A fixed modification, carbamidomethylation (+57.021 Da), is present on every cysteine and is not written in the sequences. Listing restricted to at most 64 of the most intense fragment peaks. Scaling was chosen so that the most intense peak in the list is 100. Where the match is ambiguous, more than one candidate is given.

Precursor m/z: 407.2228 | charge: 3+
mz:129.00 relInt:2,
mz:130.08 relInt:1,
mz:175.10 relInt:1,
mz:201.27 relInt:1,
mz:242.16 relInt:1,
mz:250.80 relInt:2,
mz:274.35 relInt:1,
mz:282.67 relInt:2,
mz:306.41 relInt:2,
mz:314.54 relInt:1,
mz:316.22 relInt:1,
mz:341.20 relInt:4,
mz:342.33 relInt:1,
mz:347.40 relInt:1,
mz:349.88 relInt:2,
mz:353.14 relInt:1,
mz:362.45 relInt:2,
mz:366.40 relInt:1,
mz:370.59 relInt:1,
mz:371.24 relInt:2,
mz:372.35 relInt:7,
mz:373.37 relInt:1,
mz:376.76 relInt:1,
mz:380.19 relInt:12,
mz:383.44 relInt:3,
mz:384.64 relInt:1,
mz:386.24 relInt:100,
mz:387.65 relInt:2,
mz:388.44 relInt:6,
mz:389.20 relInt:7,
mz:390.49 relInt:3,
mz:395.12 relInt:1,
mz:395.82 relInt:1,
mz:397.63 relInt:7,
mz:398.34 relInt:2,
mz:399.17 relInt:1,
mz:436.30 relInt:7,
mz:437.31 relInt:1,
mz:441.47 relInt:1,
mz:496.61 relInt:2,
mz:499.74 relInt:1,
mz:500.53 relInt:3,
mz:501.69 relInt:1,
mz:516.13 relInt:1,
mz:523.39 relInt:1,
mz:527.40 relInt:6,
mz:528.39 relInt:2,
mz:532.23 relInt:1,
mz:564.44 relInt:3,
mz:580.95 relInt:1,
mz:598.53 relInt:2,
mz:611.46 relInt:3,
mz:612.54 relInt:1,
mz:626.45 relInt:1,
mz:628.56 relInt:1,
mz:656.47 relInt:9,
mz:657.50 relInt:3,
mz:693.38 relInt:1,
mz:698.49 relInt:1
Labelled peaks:
- y3+ +NM[Oxidation]R, 436.30
- y4+ +K, 564.44
- y4++, 282.67
- b3+ +RAI, 341.20
- b4+ +W, 527.40
- b5+ +E, 656.47
- y3+ iso1, 437.31
- b4+ iso1, 528.39
- b5+ iso1, 657.50
Assignment: RAIWEKNM[Oxidation]R
Est. probability: 90%
Alternative assignments: none in contention
Calculated mass: 1218.6292 Da
Share of listed intensity explained: 16%
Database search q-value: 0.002
Protein: Procathepsin L (Ctsl, P06797)
Position in protein: 49-57
Neutral mass: 1218.647 Da
Order not fixed by the main ion series: R1-I3, N7-R9

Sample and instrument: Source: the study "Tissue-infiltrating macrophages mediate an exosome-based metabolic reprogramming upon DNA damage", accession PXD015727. The sample derives from Mus musculus. Sample details: run type: fraction series; material: bone marrow-derived macrophage conditioned medium; medium: serum-free medium; time: 24 hours culture; extract: SDS-PAGE gel slices, in-gel trypsin digest. Digestion: trypsin. Source instrument: LTQ Orbitrap. Fragment masses are of low resolution, good to about 0.5 m/z.